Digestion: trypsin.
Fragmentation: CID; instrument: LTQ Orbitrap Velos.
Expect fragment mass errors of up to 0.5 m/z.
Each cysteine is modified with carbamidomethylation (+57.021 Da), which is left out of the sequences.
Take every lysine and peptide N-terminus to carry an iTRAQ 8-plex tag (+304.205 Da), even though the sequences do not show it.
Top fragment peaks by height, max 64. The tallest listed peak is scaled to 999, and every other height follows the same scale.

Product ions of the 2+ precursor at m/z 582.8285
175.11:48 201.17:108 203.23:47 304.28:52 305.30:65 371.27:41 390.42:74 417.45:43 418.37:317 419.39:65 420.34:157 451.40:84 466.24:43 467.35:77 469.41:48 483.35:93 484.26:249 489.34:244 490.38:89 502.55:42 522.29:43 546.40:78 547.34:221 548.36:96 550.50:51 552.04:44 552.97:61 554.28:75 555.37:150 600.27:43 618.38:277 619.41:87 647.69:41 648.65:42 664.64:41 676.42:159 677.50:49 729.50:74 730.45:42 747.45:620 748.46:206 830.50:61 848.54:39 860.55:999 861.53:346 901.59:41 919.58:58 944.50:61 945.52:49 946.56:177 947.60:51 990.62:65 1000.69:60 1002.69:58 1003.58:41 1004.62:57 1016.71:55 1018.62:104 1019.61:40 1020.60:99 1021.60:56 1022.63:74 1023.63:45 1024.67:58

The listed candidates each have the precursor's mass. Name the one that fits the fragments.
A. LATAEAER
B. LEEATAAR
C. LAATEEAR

Choice B, LEEATAAR. The matched b and y ions number 8 for A, 10 for B and 7 for C.

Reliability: 99%
Peak labels:
m/z 175.11: y1
m/z 489.34: y5
m/z 618.38: y6
m/z 747.45: y7
m/z 547.34: b2
m/z 676.42: b3
m/z 848.54: b5
m/z 919.58: b6
m/z 990.62: b7
m/z 600.27: y6-H2O
m/z 830.50: b5-H2O
m/z 901.59: b6-H2O
m/z 390.42: a1
m/z 418.37: b1 or y4
m/z 490.38: y5 isotope
m/z 548.36: b2 isotope
m/z 619.41: y6 isotope
m/z 677.50: b3 isotope
m/z 748.46: y7 isotope